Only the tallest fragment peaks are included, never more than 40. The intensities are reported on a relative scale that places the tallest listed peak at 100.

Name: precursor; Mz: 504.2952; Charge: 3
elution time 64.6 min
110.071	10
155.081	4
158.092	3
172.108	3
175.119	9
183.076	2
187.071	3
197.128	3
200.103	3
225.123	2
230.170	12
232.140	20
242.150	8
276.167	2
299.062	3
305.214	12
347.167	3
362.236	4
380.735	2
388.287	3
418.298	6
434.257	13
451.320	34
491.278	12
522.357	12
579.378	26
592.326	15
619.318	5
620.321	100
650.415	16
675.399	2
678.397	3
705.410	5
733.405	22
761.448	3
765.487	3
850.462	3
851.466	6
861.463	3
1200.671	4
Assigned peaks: 451.320 [y1] | 522.357 [y2] | 579.378 [y3] | 650.415 [y4] | 434.257 [b1] | 491.278 [b2] | 620.321 [b3] | 733.405 [b4] | 861.463 [b5] | 761.448 [y5-NH3] | 592.326 [a3] | 705.410 [a4] | 172.108 [internal QA-CO] | 187.071 [internal GE] | 200.103 [internal QA] | 242.150 [internal IQ] | 305.214 [intact tag]
Ranked matches: {"[TMTpro]-EGEIQAGAK[TMTpro]": "99%"}
Chemical formula: C53[13C]14H113N13[15N]4O21
Monoisotopic mass: 1509.8648 Da
Explained intensity: 72%
Order not shown by the fragments: none

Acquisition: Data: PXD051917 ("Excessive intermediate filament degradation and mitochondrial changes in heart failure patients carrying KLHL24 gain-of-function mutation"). Sample: Homo sapiens. Protease: trypsin. Instrument used: Orbitrap Exploris 480. Fragmentation used: HCD.